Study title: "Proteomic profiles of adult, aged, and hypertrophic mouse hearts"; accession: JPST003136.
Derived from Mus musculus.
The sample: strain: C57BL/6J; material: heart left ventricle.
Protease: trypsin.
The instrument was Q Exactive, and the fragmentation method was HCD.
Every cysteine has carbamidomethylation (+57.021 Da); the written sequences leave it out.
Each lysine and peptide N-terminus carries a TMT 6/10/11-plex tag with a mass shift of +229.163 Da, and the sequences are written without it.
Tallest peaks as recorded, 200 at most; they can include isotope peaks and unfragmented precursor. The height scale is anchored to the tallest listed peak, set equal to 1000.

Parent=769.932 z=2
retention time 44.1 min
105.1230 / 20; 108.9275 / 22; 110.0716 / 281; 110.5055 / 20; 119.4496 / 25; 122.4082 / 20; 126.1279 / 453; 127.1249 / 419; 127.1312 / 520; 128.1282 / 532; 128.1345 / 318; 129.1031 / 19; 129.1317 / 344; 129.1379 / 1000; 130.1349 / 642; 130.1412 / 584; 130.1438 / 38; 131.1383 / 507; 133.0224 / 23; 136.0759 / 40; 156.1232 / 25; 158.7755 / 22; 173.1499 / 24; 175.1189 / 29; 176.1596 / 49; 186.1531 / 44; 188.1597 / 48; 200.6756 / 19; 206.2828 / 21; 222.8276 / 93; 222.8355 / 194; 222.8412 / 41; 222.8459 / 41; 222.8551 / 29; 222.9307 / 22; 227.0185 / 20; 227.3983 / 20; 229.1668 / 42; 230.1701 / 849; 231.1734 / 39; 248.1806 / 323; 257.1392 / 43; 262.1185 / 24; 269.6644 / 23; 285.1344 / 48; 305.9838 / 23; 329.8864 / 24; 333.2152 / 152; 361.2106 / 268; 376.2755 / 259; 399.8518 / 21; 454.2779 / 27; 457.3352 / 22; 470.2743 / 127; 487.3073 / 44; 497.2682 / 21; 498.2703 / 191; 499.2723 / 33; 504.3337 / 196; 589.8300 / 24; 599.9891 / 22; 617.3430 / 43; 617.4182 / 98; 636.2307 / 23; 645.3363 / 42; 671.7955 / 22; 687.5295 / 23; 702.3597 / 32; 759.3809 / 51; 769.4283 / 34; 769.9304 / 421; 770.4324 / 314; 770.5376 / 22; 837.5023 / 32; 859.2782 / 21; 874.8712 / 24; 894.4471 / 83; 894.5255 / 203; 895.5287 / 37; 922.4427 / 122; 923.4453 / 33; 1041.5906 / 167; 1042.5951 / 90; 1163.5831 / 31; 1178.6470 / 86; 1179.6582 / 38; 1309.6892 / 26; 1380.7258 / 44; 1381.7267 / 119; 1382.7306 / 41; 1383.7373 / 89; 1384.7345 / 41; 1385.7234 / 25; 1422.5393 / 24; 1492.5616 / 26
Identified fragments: y1 +K = 376.2755; y2 +Q = 504.3337; y3 +I = 617.4182; y5 +GY = 837.5023; y6 +G = 894.5255; y7 +F = 1041.5906; y8 +H = 1178.6470; y8^2 = 589.8300; b1 +M = 361.2106; b2 +H = 498.2703; b3 +F = 645.3363; b4 +G = 702.3597; b5 +G = 759.3809; b6 +Y = 922.4427; b8 +IQ = 1163.5831; y2-NH3 = 487.3073; a1 = 333.2152; a2 = 470.2743; a3 = 617.3430; a6 = 894.4471; parent^2 = 769.9304; HF-CO internal = 257.1392; FGG internal = 262.1185; HF internal = 285.1344; imm(H) = 110.0716; imm(Y) = 136.0759; tag ion = 230.1701; reporter = 126.1279; reporter = 127.1249; reporter = 127.1312; reporter = 128.1282; reporter = 128.1345; reporter = 129.1317; reporter = 129.1379; reporter = 130.1349; reporter = 130.1412; reporter = 130.1438; reporter = 131.1383; tag ion isotope = 231.1734; b2 isotope = 499.2723; parent^2 isotope = 770.4324; y6 isotope = 895.5287; b6 isotope = 923.4453; y7 isotope = 1042.5951; y8 isotope = 1179.6582
Interpretation: MHFGGYIQK
Estimated probability: 99%
Mods: only the fixed ones
Molecular formula: C66[13C]8H113N15[15N]2O16S
Share of listed intensity explained: 83%
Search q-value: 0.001
Organism: Mus musculus
Precursor neutral mass: 1537.849 Da
Peptide ends: one end was not made by the enzyme